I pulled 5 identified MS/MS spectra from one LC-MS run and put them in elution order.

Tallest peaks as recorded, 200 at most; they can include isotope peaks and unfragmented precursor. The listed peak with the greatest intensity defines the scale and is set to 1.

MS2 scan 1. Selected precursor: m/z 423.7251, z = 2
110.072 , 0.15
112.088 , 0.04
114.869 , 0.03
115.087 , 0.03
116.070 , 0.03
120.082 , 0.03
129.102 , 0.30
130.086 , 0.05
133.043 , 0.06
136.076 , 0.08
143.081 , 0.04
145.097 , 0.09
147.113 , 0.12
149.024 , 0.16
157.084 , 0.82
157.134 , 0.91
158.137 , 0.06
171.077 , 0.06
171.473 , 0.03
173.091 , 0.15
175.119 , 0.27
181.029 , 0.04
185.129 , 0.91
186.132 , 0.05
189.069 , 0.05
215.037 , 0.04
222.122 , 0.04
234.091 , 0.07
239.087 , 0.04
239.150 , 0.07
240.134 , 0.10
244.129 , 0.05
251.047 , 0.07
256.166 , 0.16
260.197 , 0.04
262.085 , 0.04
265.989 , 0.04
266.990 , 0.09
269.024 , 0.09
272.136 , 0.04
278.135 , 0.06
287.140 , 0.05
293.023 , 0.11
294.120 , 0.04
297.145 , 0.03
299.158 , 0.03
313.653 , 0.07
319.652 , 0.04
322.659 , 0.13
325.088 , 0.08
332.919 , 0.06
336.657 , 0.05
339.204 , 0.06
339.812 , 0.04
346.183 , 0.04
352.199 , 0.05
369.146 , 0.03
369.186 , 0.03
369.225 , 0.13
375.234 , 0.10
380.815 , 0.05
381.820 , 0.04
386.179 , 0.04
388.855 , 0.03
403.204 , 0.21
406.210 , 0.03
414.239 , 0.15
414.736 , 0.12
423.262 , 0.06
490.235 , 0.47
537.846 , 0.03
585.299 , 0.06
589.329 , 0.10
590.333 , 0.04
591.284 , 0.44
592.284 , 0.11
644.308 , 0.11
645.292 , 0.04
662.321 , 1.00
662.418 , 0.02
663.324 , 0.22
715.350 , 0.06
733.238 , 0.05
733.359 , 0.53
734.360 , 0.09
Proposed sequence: IAATSGGNR
Reliability: confident, 99%
Assigned peaks:
112.088	imm R-NH3
115.087	int(AA-CO)
143.081	int(AA)
145.097	int(AT-CO)
157.134	a2+
158.137	a2+ isotope
173.091	int(AT)
175.119	y1+
185.129	b2+
186.132	b2+ isotope
244.129	int(AAT)
256.166	b3+
272.136	y2-NH3+
287.140	y6-H2O++
322.659	y7-H2O++
339.204	b4-H2O+
346.183	y3+
386.179	y4-NH3+
403.204	y4+
490.235	y5+
591.284	y6+
592.284	y6+ isotope
644.308	y7-H2O+
645.292	y7-NH3+
662.321	y7+
663.324	y7+ isotope
715.350	y8-H2O+
733.359	y8+
734.360	y8+ isotope

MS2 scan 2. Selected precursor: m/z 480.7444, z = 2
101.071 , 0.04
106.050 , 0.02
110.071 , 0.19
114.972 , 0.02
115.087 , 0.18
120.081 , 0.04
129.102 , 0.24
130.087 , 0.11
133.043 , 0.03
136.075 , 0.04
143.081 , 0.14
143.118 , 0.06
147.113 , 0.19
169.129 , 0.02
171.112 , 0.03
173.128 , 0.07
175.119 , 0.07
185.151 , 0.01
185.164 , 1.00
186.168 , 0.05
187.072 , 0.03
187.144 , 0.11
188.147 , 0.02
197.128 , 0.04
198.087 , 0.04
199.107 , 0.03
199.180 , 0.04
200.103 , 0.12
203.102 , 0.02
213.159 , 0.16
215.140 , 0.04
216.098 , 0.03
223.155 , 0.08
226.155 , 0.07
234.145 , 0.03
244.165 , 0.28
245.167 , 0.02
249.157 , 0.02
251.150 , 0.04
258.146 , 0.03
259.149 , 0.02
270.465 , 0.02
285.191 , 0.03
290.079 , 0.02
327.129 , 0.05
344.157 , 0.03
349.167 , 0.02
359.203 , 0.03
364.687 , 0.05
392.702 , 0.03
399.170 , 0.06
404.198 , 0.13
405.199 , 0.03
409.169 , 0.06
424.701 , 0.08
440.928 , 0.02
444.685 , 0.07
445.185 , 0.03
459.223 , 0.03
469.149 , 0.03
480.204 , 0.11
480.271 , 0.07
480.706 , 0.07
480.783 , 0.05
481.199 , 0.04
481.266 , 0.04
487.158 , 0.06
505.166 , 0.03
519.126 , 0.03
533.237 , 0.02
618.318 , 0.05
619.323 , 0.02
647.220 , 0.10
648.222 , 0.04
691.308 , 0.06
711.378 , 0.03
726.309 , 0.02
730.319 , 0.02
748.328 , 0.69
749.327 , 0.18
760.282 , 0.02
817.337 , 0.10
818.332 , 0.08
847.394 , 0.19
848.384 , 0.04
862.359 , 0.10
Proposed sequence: IVGGTEC[Carbamidomethyl]PK
Reliability: confident, 99%
Assigned peaks:
129.102	y1-H2O+
130.087	y1-NH3+
133.043	imm C(cam)
147.113	y1+
185.164	a2+
186.168	a2+ isotope
198.087	int(GGT-H2O)
213.159	b2+
216.098	int(GGT)
226.155	y2-H2O+
244.165	y2+
245.167	y2+ isotope
290.079	int(EC[Carbamidomethyl])
404.198	y3+
405.199	y3+ isotope
533.237	y4+
691.308	y6+
730.319	y7-H2O+
748.328	y7+
749.327	y7+ isotope
847.394	y8+

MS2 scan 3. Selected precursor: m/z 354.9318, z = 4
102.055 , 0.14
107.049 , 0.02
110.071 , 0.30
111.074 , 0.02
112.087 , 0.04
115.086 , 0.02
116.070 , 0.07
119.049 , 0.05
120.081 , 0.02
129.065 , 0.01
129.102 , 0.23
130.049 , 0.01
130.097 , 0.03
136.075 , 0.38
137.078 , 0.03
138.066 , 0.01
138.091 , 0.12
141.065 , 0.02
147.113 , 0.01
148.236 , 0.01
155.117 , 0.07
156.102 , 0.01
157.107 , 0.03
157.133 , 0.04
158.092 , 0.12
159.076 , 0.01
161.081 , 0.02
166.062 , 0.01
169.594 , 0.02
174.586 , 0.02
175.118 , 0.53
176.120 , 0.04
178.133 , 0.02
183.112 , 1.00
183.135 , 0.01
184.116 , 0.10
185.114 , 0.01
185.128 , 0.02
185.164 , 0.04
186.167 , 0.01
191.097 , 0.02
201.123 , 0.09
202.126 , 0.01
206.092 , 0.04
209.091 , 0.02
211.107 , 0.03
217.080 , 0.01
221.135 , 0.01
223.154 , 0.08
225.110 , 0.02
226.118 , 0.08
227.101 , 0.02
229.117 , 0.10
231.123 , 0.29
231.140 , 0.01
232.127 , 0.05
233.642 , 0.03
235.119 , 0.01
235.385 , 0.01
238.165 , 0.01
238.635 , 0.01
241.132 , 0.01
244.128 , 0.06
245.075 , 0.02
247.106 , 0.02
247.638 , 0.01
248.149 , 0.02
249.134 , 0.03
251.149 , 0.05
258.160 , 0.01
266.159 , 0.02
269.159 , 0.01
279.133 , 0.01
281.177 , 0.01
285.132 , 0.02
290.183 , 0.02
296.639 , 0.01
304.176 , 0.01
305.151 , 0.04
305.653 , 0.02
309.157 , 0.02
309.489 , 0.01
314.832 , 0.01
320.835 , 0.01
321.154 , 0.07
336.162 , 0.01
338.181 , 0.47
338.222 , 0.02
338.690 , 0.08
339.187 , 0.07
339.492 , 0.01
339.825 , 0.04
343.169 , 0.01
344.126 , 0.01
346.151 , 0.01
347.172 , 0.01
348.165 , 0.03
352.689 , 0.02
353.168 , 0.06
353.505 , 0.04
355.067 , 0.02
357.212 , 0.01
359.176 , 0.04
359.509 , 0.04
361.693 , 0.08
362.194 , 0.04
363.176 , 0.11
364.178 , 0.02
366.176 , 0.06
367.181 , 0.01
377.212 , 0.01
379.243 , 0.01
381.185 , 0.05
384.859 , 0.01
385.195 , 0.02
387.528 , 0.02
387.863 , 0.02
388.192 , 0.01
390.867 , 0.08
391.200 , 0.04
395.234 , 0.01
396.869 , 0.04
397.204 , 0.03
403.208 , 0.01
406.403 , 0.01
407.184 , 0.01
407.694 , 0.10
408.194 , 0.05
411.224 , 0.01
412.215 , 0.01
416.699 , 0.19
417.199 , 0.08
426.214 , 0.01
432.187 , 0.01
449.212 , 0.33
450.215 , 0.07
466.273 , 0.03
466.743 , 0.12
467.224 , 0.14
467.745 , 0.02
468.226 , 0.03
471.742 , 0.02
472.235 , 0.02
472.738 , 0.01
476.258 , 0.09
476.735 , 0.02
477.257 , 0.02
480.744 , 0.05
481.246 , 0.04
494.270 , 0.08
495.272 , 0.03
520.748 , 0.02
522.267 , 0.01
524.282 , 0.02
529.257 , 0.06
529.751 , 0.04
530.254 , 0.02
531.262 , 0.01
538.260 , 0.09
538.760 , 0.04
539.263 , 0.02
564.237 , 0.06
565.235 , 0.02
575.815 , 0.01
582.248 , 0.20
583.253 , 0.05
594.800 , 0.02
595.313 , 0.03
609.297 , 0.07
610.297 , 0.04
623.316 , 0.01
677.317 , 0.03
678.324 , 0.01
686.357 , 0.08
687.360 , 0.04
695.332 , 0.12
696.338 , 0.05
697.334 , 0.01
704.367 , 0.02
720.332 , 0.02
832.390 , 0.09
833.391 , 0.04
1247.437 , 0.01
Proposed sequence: EVLDKHIDEYR
Reliability: confident, 99%
Assigned peaks:
102.055	a1+
110.071	imm H
111.074	imm H isotope
112.087	imm R-NH3
136.075	imm Y
137.078	imm Y isotope
157.107	y1-H2O+
158.092	y1-NH3+
161.081	y2-NH3++
169.594	y2++
175.118	y1+
176.120	y1+ isotope
201.123	a2+
202.126	a2+ isotope
211.107	b2-H2O+
217.080	int(DE-CO)
223.154	int(HI-CO)
225.110	y3-H2O++
229.117	b2+
238.165	int(KH-CO)
244.128	int(DK)
245.075	int(DE)
251.149	int(HI)
266.159	int(KH)
320.835	y7+++
321.154	y2-NH3+
338.181	y2+
339.187	y2+ isotope
352.689	b6-H2O++
357.212	int(LDK)
359.176	y8+++
359.509	y8+++ isotope
361.693	b6++
362.194	b6++ isotope
366.176	int(HID)
367.181	int(HID) isotope
379.243	int(KHI)
381.185	int(DKH)
396.869	y9+++
397.204	y9+++ isotope
407.694	y6-H2O++
408.194	y6-H2O++ isotope
416.699	y6++
417.199	y6++ isotope
449.212	y3-H2O+
450.215	y3-H2O+ isotope
466.743	b8-H2O++
467.224	y3+
468.226	y3+ isotope
471.742	y7-H2O++
472.235	y7-NH3++
472.738	y7-NH3++ isotope
480.744	y7++
481.246	y7++ isotope
494.270	int(LDKH)
495.272	int(LDKH) isotope
529.257	y8-H2O++
529.751	y8-NH3++
530.254	y8-NH3++ isotope
538.260	y8++
538.760	y8++ isotope
539.263	y8++ 2nd isotope
564.237	y4-H2O+
565.235	y4-H2O+ isotope
582.248	y4+
583.253	y4+ isotope
594.800	y9++
677.317	y5-H2O+
678.324	y5-H2O+ isotope
695.332	y5+
696.338	y5+ isotope
704.367	b6-H2O+
832.390	y6+
833.391	y6+ isotope

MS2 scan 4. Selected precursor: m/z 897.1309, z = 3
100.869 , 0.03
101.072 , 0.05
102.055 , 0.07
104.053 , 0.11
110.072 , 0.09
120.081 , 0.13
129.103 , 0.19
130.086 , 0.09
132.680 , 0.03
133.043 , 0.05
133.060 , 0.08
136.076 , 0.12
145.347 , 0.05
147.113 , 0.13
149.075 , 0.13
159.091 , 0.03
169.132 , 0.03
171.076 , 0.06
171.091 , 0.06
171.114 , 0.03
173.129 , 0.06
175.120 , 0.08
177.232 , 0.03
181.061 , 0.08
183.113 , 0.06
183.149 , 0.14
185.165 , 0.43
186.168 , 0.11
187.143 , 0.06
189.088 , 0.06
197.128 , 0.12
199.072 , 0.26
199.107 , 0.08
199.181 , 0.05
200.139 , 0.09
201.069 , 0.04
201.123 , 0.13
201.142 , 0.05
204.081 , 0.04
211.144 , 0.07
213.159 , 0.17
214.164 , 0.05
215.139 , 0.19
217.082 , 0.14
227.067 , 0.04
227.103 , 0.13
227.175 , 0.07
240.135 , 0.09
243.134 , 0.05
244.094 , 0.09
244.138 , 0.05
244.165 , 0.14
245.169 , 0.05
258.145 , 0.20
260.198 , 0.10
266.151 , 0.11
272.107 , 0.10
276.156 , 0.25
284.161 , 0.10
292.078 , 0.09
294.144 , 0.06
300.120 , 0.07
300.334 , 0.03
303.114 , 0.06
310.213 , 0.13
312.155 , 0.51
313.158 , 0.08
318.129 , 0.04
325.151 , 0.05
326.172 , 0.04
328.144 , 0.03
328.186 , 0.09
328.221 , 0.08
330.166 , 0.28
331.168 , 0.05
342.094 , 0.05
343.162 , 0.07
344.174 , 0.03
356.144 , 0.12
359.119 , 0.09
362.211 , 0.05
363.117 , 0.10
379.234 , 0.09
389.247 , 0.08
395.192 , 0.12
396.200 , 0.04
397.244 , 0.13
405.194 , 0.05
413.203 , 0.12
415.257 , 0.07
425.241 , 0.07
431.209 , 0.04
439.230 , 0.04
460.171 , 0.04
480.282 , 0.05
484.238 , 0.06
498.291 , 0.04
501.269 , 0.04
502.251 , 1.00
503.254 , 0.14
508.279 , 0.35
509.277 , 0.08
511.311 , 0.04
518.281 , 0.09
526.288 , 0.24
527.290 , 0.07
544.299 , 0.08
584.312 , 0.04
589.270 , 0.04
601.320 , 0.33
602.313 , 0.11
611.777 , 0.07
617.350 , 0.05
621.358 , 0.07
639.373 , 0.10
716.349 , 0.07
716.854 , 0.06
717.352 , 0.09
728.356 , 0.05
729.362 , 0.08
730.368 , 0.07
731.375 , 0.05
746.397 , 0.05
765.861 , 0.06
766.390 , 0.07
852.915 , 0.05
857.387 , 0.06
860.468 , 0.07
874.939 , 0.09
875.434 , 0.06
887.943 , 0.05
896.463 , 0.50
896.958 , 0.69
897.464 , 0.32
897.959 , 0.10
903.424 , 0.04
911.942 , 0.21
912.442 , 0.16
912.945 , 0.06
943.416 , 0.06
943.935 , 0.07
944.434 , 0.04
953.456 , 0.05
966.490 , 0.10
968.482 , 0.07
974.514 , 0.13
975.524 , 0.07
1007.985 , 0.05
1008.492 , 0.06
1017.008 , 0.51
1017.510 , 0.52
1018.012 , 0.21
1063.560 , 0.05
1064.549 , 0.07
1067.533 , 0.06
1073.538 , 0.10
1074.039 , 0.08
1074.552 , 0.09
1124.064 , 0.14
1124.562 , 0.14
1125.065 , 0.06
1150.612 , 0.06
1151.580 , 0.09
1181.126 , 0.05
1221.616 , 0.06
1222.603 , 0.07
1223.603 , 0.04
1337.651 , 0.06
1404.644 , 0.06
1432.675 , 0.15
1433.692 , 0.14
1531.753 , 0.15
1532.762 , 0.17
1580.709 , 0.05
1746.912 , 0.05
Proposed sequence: ESLLTLPLPNRPGGYDHLDVPEEK
Reliability: confident, 99%
Assigned peaks:
102.055	a1+
110.072	imm H
129.103	y1-H2O+
130.086	y1-NH3+
136.076	imm Y
147.113	y1+
169.132	int(VP-CO)
173.129	int(SL-CO)
183.113	int(SL-H2O)
183.149	int(LP-CO)
187.143	int(LT-CO)
189.088	a2+
197.128	int(VP)
199.072	b2-H2O+
199.107	int(PE-CO)
199.181	int(LL-CO)
201.123	int(SL)
211.144	int(LP)
215.139	int(LT)
217.082	b2+
227.103	int(PE)
227.175	int(LL)
258.145	y2-H2O+
276.156	y2+
310.213	int(LLT-H2O)
312.155	b3-H2O+
313.158	b3-H2O+ isotope
326.172	int(VPE)
328.186	int(LDV)
328.221	int(LLT)
330.166	b3+
331.168	b3+ isotope
356.144	int(PEE)
405.194	y3+
415.257	int(SLLT)
425.241	b4-H2O+
484.238	y4-H2O+
502.251	y4+
503.254	y4+ isotope
526.288	b5-H2O+
527.290	b5-H2O+ isotope
544.299	b5+
601.320	y5+
639.373	b6-H2O+
716.349	y6+
903.424	y16-NH3++
911.942	y16++
912.442	y16++ isotope
912.945	y16++ 2nd isotope
966.490	y8+
968.482	y17++
1017.008	y18++
1017.510	y18++ isotope
1018.012	y18++ 2nd isotope
1064.549	y19-H2O++

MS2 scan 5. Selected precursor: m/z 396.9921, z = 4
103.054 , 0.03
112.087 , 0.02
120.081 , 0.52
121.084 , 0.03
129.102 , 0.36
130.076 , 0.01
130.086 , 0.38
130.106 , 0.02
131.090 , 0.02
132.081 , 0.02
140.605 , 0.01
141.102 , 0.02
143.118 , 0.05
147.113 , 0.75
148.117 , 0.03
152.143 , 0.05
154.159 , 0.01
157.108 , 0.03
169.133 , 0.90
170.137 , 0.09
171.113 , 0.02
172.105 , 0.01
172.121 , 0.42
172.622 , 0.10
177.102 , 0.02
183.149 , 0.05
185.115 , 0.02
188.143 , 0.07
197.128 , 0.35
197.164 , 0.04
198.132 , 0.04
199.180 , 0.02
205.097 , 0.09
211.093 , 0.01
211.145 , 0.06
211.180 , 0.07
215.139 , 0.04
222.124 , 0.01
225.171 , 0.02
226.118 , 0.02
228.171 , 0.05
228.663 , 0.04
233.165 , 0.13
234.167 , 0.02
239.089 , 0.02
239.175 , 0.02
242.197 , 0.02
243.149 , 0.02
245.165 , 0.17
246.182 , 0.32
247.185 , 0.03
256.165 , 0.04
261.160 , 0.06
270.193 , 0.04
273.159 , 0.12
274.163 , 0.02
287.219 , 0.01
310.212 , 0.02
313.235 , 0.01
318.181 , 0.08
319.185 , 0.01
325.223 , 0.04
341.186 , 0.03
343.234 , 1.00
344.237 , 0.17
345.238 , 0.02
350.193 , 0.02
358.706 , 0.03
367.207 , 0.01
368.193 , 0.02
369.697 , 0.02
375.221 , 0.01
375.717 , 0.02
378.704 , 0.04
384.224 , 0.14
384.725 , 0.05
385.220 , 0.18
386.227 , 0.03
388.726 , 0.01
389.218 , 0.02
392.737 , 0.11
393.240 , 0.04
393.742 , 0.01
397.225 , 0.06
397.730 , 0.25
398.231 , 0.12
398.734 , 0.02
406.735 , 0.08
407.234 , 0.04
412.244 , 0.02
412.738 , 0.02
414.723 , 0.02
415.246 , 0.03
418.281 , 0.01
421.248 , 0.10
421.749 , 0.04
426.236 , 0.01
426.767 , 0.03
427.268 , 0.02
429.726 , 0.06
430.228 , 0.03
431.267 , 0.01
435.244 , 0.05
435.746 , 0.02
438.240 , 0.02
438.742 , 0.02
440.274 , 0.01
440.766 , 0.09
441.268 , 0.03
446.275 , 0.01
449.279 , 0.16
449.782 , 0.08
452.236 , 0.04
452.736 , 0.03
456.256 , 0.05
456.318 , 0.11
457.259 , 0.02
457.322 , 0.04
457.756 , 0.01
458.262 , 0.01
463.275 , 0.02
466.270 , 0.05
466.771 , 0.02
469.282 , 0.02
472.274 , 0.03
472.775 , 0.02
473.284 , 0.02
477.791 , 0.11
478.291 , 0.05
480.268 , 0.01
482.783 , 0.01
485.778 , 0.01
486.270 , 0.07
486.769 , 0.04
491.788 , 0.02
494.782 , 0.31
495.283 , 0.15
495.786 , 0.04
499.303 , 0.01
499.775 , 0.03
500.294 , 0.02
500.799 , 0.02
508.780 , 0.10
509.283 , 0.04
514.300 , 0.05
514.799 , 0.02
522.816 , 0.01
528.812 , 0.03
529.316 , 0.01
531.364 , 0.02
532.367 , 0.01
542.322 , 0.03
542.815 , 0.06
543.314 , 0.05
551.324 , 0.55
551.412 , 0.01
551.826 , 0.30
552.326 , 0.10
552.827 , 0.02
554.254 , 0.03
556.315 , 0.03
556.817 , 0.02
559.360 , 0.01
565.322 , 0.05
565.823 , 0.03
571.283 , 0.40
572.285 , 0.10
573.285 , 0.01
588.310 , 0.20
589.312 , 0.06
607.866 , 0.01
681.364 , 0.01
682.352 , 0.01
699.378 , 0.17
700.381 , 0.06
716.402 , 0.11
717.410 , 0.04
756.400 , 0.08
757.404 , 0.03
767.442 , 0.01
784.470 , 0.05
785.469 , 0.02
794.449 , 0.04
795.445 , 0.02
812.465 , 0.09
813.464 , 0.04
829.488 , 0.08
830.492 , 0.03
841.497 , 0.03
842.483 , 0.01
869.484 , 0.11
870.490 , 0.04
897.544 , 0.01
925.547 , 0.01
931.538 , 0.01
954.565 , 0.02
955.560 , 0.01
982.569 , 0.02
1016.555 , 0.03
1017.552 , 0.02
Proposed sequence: RLDADKIFGLLPVK
Reliability: confident, 98%
Assigned peaks:
112.087	imm R-NH3
120.081	imm F
121.084	imm F isotope
129.102	y1-H2O+
130.086	y1-NH3+
130.106	y1-H2O+ isotope
131.090	y1-NH3+ isotope
143.118	int(GL-CO)
147.113	y1+
148.117	y1+ isotope
169.133	int(PV-CO)
170.137	int(PV-CO) isotope
171.113	int(GL)
172.121	y3++
172.622	y3++ isotope
177.102	int(FG-CO)
183.149	int(LP-CO)
197.128	int(PV)
198.132	int(PV) isotope
205.097	int(FG)
211.145	int(LP)
228.171	y2-H2O+
228.663	y4++
233.165	int(IF-CO)
234.167	int(IF-CO) isotope
242.197	a2+
246.182	y2+
247.185	y2+ isotope
261.160	int(IF)
270.193	b2+
310.212	int(LPV)
318.181	int(IFG)
319.185	int(IFG) isotope
325.223	y3-H2O+
341.186	b6-H2O++
343.234	y3+
344.237	y3+ isotope
345.238	y3+ 2nd isotope
350.193	b6++
367.207	b3-H2O+
368.193	b3-NH3+
385.220	b3+
386.227	b3+ isotope
392.737	precursor-NH3++++
406.735	b7++
407.234	b7++ isotope
431.267	int(IFGL)
446.275	int(KIFG)
456.256	b4+
456.318	y4+
457.259	b4+ isotope
457.322	y4+ isotope
480.268	b8++
499.775	b9-H2O++
508.780	b9++
509.283	b9++ isotope
554.254	b5-NH3+
556.315	b10-H2O++
556.817	b10-H2O++ isotope
565.322	b10++
565.823	b10++ isotope
571.283	b5+
572.285	b5+ isotope
573.285	b5+ 2nd isotope
681.364	b6-H2O+
682.352	b6-NH3+
699.378	b6+
700.381	b6+ isotope
784.470	a7+
785.469	a7+ isotope
794.449	b7-H2O+
812.465	b7+
813.464	b7+ isotope
1016.555	b9+
1017.552	b9+ isotope

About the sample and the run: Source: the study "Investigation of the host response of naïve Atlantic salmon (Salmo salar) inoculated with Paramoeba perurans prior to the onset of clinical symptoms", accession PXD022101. Biological source: Salmo salar. Protein cleavage by trypsin. The instrument in this experiment was Q Exactive; ions were fragmented by HCD.